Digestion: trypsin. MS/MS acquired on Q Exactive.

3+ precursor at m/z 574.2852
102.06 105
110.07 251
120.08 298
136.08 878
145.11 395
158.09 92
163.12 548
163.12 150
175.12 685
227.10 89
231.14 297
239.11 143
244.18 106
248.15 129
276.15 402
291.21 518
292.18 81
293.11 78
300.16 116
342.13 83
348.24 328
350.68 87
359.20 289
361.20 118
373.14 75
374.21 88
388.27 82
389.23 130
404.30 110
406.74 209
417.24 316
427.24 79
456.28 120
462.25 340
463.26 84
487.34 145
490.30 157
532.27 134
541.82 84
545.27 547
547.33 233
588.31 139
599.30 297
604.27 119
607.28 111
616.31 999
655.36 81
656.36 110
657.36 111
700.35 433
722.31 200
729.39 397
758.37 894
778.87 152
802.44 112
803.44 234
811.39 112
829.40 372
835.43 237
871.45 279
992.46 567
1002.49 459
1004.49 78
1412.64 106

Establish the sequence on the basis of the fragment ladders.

The precursor at m/z 574.2852, charge 3+, has a neutral mass of 1719.834 Da.

y-ion series, C-terminus onward, starting at 19.018 (water plus a proton):
y1 175.12: +156.10 = R
y2 361.20: +186.08 = W
y3 462.25: +101.05 = T
y4 599.30: +137.05 = H
y5 700.35: +101.05 = T
y6 829.40: +129.05 = E
y7 992.46: +163.06 = Y
From the last y ion to the intact peptide (MH+): 728.38 = residues not identified by this step

b ions read from the N-terminal end; the starting point is a proton (1.007):
b1 244.18: +243.17 = V with the terminal +144.10
b2 359.20: +115.02 = a gap consistent with D
b(n) 545.27: +186.07 = a gap that could be W, or A + D, or E + G
b(n) 616.31: +71.04 = A
b(n) 729.39: +113.08 = L/I

From these steps alone: (+144.10)-V[115.02][186.07]ALYETHTWR. L = Leu or Ile.

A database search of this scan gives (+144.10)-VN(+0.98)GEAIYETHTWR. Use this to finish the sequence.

115.02 Da is N(+0.98), whose residues add up to 115.027.
186.07 Da is GE, whose residues add up to 186.064.
Peptide mass: 1719.834 Da (calculated).

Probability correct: 99%
Fragment assignments: {"102.06": "imm E", "110.07": "imm H", "136.08": "imm Y", "145.11": "tag ion", "158.09": "y1-NH3", "175.12": "y1", "239.11": "int TH", "244.18": "b1", "293.11": "int YE", "300.16": "y4^2+", "350.68": "y5^2+", "359.20": "b2", "361.20": "y2", "373.14": "int N(+0.98)GEA", "462.25": "y3", "545.27": "b4", "588.31": "a5", "599.30": "y4", "616.31": "b5", "700.35": "y5", "729.39": "b6", "811.39": "y6-H2O", "829.40": "y6", "992.46": "y7"}